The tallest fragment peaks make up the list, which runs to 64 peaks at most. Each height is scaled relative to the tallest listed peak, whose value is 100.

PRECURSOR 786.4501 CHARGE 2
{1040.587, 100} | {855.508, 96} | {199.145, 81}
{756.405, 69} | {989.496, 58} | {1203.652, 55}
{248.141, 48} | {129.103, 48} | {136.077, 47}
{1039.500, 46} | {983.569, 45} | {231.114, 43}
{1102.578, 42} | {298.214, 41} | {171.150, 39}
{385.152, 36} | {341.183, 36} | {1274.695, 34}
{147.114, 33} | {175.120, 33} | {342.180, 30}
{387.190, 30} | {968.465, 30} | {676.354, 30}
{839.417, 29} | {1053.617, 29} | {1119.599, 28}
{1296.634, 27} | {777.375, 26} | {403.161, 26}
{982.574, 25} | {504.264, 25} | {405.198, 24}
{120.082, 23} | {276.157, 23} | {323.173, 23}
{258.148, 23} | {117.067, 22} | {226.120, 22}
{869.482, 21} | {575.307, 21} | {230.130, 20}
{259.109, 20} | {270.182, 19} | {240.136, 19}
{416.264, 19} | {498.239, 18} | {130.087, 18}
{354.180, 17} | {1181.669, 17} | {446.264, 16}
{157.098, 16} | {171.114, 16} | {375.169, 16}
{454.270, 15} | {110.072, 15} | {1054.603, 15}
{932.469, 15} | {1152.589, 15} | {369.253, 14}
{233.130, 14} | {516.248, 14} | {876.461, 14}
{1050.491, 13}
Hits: {"VVVAYGGAPITQQLR": 0.99}
Formula: C71H118N20O20
Calculated mass: 1570.8831 Da
Share of listed intensity explained: 33%
Cleavages seen: 8 of 14
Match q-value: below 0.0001
Residues the ladder does not order: G7-A8, P9-Q12, Q13-L14
Peak annotations: 175.12: y1, 416.26: y3, 855.51: y7, 983.57: y9, 1040.59: y10, 1203.65: y11, 1274.70: y12, 199.15: b2, 298.21: b3, 369.25: b4, 171.15: a2, 226.12: int. GAP, 270.18: int. VVA, 136.08: Y immonium
Looks chimeric with: QFGSLAEYTAVEEK (2+), giving 147.11: y1, 276.16: y2, 405.20: y3, 575.31: y5, 676.35: y6, 839.42: y7, 968.47: y8, 1039.50: y9, 1152.59: y10, 1296.63: y12

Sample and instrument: Digestion was done with trypsin. MS/MS fragmentation: HCD.